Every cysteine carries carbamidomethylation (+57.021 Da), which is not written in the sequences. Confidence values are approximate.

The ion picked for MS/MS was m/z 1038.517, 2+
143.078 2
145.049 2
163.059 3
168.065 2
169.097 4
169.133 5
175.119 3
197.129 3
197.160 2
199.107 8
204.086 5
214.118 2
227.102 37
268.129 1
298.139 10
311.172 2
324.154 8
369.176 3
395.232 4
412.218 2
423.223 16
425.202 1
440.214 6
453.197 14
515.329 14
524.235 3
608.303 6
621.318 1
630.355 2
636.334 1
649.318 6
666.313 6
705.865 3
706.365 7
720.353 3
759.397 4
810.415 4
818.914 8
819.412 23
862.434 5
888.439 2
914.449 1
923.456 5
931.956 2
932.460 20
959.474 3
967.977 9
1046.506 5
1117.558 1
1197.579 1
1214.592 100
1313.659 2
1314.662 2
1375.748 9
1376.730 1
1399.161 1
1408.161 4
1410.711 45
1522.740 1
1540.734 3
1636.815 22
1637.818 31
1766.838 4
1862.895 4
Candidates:
1. AAAPEPEPVPASAEEDAGVIR | 99%
Mods: none
Molecular formula: C89H142N24O33
Theoretical neutral mass: 2075.0171 Da
Explained intensity: 77%
Backbone bonds with an ion: 14 of 20
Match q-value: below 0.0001
From protein: Yippee domain-containing protein (SMACR_00114, A0A8S8ZSC5)
Organism: Sordaria macrospora
Measured neutral mass: 2075.019 Da
Peak labels:
169.097: int AP
169.133: int PV-CO
175.119: y1
197.129: int PV
199.107: int PE-CO
214.118: b3
227.102: int PE
298.139: int APE
311.172: b4
324.154: int PEP
369.176: int AAPE
412.218: a5
423.223: int PEPV
440.214: b5
453.197: int PEPE
515.329: y5
630.355: y6
649.318: int PEPEPV
666.313: b7
705.865: y14++
759.397: y7
810.415: y16-NH3++
818.914: y16++
862.434: b9
888.439: y8
923.456: y18-NH3++
931.956: y18++
959.474: b10
1046.506: y10
1117.558: b12
1197.579: y12-NH3
1214.592: y12
1313.659: y13
1314.662: y13 isotope
1410.711: y14
1522.740: y15-NH3
1636.815: y16
1637.818: y16 isotope
1862.895: y18

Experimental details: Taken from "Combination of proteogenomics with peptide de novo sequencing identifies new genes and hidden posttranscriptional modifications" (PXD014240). The sample originates from Sordaria macrospora. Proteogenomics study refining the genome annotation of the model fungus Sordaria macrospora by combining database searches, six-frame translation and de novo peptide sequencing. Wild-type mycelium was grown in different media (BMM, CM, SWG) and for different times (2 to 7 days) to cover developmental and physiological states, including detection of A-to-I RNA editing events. Conditions of this sample: strain: R19027 (wild type); genotype: wild type; genome: PRJNA391581; material: mycelium; time: 7 days; medium: BMM liquid medium; method: trypsin digestion, pH 8. Proteins were cut into peptides with trypsin.